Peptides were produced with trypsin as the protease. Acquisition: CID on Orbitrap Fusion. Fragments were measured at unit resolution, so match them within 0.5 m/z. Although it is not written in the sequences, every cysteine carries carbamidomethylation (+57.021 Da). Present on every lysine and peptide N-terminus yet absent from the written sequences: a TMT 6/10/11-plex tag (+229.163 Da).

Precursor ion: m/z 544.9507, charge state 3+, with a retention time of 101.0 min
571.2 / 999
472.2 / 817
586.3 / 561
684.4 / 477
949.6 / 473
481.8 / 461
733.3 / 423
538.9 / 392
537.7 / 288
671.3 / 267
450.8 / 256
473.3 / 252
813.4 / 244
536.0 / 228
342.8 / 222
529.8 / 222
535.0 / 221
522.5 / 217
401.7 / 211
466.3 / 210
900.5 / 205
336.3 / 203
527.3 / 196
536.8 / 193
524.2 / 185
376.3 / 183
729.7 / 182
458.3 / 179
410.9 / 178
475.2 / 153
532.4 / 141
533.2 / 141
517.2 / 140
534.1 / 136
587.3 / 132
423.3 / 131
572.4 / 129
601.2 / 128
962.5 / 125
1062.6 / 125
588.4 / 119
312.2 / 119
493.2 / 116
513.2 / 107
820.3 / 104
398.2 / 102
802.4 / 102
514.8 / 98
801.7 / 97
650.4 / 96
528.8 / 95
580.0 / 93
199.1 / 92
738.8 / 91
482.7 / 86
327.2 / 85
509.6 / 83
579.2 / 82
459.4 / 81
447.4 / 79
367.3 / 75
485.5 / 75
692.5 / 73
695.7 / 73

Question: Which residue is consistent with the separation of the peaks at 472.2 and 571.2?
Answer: A gap of 99.0 fits valine (V), residue mass 99.1.

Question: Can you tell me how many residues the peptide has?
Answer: 11 residues in total.

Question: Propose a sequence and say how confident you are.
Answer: IDQFSELVCHR
Certainty: 0.99
Alternative assignments: none found

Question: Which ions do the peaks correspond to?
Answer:
312.2 → y2
472.2 → y3
571.2 → y4
684.4 → y5
342.8 → y5²⁺
813.4 → y6
900.5 → y7
450.8 → y7²⁺
524.2 → y8²⁺
458.3 → b2
586.3 → b3
733.3 → b4
367.3 → b4²⁺
820.3 → b5
410.9 → b5²⁺
949.6 → b6
475.2 → b6²⁺
1062.6 → b7
729.7 → b10²⁺
538.9 → precursor-H2O³⁺
473.3 → y3+i
587.3 → b3+i

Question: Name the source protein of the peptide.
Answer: V-type proton ATPase subunit C (PAPYR_2569, A0ABQ8USQ3), residues 58 to 68.

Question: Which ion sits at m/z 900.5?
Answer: The ion observed at m/z 900.5 is y7. It represents the last 7 residues (SELVCHR), charge 1+.